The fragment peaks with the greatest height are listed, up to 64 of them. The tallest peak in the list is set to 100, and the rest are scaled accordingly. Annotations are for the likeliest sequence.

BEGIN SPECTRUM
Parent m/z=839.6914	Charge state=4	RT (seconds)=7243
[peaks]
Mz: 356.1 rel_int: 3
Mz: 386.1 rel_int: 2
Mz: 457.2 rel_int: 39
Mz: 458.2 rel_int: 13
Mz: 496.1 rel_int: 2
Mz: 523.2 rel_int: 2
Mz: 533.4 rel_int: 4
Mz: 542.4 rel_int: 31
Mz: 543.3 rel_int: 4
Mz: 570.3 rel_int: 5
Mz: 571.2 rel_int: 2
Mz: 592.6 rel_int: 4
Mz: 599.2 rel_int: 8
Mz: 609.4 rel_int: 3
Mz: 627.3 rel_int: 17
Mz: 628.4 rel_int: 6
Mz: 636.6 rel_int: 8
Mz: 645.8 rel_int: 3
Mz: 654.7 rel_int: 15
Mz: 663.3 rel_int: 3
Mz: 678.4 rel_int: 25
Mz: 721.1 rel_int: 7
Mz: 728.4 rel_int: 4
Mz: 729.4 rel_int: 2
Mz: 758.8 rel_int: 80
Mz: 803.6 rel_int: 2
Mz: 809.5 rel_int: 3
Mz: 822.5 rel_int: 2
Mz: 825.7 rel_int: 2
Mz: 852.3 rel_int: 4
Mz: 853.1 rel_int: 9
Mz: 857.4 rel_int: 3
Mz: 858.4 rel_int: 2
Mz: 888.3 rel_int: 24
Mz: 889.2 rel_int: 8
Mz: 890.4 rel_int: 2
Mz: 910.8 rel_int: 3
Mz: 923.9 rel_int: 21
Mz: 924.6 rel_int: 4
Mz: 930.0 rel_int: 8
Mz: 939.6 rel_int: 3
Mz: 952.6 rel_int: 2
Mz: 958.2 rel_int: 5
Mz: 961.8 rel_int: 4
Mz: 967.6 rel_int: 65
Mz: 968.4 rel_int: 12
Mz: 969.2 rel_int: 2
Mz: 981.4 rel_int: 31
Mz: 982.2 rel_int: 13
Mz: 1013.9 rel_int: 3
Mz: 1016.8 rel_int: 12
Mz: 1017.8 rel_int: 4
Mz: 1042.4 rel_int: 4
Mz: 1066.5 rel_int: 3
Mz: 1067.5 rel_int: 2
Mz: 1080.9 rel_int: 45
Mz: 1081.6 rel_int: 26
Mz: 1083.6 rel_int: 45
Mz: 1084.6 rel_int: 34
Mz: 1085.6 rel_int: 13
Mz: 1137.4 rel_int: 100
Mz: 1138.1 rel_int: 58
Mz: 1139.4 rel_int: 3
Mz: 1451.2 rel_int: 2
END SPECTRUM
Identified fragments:
457.2 y(4)
458.2 y(4) isotope
542.4 y(10)++
570.3 y(5)
571.2 y(5) isotope
599.2 y(11)++
609.4 y(6)-H2O
627.3 y(6)
628.4 y(6) isotope
636.6 b(10)++
728.4 y(7)
729.4 y(7) isotope
857.4 y(8)
888.3 b(15)++
981.4 b(16)++
1016.8 b(17)++
1066.5 y(10)-NH3
1067.5 y(10)-NH3 isotope
1080.9 b(18)++
1083.6 y(10)
1084.6 y(10) isotope
1137.4 b(19)++
Rank 1: [+229.1629]-TTPEGSELNIPHVVAWAQIPEETGLPQGR [90%]
Modified residues: a TMT 6/10/11-plex tag on the N-terminus; Calculated monoisotopic mass: 3354.7411 Da; Intensity explained: 49%; Cleavages seen: 11 of 28; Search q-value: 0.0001; Protein match: Calmodulin-regulated spectrin-associated protein 2 (CAMSAP2, Q08AD1)

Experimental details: The sample derives from Homo sapiens. Experimental condition: fraction: 5. Digestion enzyme: trypsin. Instrument: Orbitrap Fusion Lumos, CID. Fragment masses are of low resolution, good to about 0.5 m/z.